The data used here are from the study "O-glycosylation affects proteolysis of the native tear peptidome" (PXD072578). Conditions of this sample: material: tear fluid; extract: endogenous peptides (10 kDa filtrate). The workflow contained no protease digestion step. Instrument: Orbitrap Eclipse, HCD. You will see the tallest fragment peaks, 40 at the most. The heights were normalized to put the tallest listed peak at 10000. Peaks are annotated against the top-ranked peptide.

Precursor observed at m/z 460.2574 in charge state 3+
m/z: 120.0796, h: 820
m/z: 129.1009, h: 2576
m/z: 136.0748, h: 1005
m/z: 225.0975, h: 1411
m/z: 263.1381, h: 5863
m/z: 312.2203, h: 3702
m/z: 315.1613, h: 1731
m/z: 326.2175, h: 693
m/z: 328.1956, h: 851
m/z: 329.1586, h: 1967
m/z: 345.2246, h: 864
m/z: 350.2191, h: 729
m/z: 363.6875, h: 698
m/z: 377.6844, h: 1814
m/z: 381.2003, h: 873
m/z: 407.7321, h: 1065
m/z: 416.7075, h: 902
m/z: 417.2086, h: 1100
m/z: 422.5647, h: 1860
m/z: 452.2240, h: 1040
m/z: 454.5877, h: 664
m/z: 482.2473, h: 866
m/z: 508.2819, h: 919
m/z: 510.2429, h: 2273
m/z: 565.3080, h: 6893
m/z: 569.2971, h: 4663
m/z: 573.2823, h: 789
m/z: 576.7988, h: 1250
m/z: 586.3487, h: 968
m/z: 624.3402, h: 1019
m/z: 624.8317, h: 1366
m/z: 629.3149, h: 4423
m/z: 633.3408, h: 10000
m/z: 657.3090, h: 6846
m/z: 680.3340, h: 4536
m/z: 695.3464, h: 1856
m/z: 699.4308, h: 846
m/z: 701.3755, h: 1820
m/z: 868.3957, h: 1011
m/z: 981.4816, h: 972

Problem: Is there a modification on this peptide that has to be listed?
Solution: No.

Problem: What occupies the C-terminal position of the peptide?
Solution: Leucine or isoleucine (L/I).

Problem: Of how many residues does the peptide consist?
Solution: A total of 12 residues.

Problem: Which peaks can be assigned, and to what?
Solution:
* 345.22 = y3
* 508.28 = y4
* 565.31 = y5
* 680.33 = y6
* 868.40 = y8
* 981.48 = y9
* 569.30 = y10++
* 633.34 = y11++
* 422.56 = y11+++
* 699.43 = b6
* 350.22 = b6++
* 407.73 = b7++
* 624.34 = b11++
* 328.20 = y3-NH3
* 624.83 = y11-NH3++
* 136.07 = immonium Y

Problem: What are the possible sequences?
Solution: LKRLGMDGYRGI, confident